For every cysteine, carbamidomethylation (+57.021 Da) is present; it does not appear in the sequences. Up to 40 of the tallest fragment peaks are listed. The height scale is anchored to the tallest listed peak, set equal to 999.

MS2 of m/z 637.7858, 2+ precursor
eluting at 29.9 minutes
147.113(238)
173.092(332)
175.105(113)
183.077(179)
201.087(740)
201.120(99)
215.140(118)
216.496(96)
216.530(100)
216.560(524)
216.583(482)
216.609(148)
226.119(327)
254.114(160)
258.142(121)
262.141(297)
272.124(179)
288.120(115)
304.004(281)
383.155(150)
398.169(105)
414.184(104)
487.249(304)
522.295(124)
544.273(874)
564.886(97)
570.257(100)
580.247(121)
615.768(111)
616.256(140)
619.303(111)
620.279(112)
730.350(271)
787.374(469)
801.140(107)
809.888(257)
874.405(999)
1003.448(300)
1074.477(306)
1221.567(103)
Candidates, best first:
  EAAESGWGPQDK (99%)
Modified residues: none
Formula: C54H79N15O21
Precursor mass error: -0.4 ppm
Matched intensity: 64%
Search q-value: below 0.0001
Protein: Zinc finger protein 579 (ZNF579, A0A3Q1MMH9)
Species: Bos taurus
Neutral mass: 1273.557 Da
Residues the ladder does not order: E1-A2, P9-Q10
What each peak is: 147.113 [y1]; 173.092 [a2]; 183.077 [b2-H2O]; 201.087 [b2]; 226.119 [int. PQ]; 254.114 [b3-H2O]; 262.141 [y2]; 272.124 [b3]; 288.120 [int. AES]; 383.155 [b4-H2O]; 398.169 [int. GPQD]; 487.249 [y4]; 544.273 [y5]; 730.350 [y6]; 787.374 [y7]; 874.405 [y8]; 1003.448 [y9]; 1074.477 [y10]

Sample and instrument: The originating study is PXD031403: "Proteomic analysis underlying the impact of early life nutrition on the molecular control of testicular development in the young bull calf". The origin of the sample is Bos taurus. Proteolysis: trypsin. Instrument and fragmentation method: Q Exactive, HCD.